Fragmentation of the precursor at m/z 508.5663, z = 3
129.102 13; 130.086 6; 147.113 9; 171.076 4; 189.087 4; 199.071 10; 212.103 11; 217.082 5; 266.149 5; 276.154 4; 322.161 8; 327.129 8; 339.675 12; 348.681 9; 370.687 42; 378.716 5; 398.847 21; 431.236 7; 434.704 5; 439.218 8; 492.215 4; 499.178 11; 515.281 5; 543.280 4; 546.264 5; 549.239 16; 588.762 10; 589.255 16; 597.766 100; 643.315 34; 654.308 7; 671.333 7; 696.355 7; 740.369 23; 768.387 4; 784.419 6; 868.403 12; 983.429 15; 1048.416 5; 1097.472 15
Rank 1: Q[Deamidated]SLPNDGDEKYEK
ID confidence: 0.99
Chemical formula: C64H98N16O27
Monoisotopic mass: 1522.6787 Da
Bonds covered: 9 of 12
Source protein: Programmed cell death protein 2-like (PDCD2L, Q9BRP1)
Protein's organism: Homo sapiens
Neutral mass: 1522.677 Da
Peak identities: 147.11 y1, 276.15 y2, 439.22 y3, 696.36 y5, 348.68 y5(2+), 868.40 y7, 434.70 y7(2+), 983.43 y8, 492.22 y8(2+), 1097.47 y9, 549.24 y9(2+), 597.77 y10(2+), 398.85 y10(3+), 654.31 y11(2+), 217.08 b2, 129.10 y1-18, 130.09 y1-17, 339.68 y5-18(2+), 588.76 y10-18(2+), 589.26 y10-17(2+), 199.07 b2-18, 189.09 a2, 212.10 int. PN, 327.13 int. PND, 499.18 int. PNDGD

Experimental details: Material from Homo sapiens was analysed. Dissociation method: HCD.